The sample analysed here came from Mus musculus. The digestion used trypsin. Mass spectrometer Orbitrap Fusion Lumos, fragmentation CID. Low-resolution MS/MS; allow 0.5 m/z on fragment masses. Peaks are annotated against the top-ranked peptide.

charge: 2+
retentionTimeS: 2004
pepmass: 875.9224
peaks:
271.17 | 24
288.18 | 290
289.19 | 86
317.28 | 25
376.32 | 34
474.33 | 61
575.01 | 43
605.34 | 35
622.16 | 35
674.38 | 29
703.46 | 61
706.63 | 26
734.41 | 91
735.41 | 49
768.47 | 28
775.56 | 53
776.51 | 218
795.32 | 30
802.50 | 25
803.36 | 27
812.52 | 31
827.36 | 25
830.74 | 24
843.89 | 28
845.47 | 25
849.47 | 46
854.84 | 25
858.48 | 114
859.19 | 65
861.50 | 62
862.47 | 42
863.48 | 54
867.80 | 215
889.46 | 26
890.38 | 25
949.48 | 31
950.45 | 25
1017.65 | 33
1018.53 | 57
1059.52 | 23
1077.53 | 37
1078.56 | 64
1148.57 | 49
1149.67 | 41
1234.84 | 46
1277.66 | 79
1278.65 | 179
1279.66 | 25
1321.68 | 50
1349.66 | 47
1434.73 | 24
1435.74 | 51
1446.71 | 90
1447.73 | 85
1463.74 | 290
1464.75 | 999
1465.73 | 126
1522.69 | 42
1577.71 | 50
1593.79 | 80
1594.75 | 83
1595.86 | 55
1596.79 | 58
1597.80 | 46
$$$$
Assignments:
288.18 y2 +LR
474.33 y4 +AD
674.38 y6 +AE
802.50 y7 +Q
889.46 y8 +S
1017.65 y9 +Q
1434.73 y13
317.28 b1 +[TMT6plex]-S
605.34 b4 +NSS
734.41 b5 +E
862.47 b6 +Q
949.48 b7 +S
1077.53 b8 +Q
1148.57 b9 +A
1277.66 b10 +E
1463.74 b12 +AD
271.17 y2-17
845.47 b6-17
1059.52 b8-18
1446.71 b12-17
1435.74 a12
867.80 p-17^2
735.41 b5 M+1
1149.67 b9 M+1
1447.73 b12-17 M+1
Match: [TMT6plex]-SNSSEQSQAEADLR
Estimated probability: 0.99
Molecular formula: C66[13C]4H116N21[15N]O30
Mass error: -1.7 ppm
Explained intensity: 36%
From protein: Cingulin-like protein 1 (Cgnl1, Q6AW69)
Location: 806-819
Organism: Mus musculus